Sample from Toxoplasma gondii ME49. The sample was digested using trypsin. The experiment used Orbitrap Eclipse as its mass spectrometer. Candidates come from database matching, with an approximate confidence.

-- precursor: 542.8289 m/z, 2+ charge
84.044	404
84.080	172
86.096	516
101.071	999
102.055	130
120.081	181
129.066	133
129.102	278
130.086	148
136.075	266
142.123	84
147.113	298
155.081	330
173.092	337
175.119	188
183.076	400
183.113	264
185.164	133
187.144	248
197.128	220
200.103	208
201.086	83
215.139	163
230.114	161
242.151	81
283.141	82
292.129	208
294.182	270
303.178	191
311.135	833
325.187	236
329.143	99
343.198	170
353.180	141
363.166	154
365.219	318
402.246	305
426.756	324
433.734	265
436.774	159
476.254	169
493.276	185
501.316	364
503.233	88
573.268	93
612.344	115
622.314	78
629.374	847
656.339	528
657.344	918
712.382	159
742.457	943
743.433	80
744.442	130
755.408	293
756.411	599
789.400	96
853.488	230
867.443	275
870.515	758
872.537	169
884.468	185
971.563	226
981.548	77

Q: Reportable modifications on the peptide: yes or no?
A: No, there is none to report.

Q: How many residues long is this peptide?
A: 9 residues.

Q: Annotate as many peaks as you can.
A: 175.119 (y1) | 303.178 (y2) | 402.246 (y3) | 501.316 (y4) | 629.374 (y5) | 742.457 (y6) | 870.515 (y7) | 971.563 (y8) | 215.139 (b2) | 343.198 (b3) | 612.344 (y5-NH3) | 853.488 (y7-NH3) | 197.128 (b2-H2O) | 325.187 (b3-H2O) | 187.144 (a2) | 84.044 (immonium Q-NH3) | 86.096 (immonium L/I) | 101.071 (immonium Q)

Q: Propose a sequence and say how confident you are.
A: LTQLQVVQR [99%]

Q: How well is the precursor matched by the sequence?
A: The deviation from the calculated m/z of 542.8273 is +3.0 ppm.

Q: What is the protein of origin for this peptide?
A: WD domain, G-beta repeat-containing protein (TGME49_214200, S8ET28), residues 287 to 295.

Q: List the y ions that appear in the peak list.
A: y1, y2, y3, y4, y5, y6, y7 and y8.

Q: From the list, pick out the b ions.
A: b2 and b3.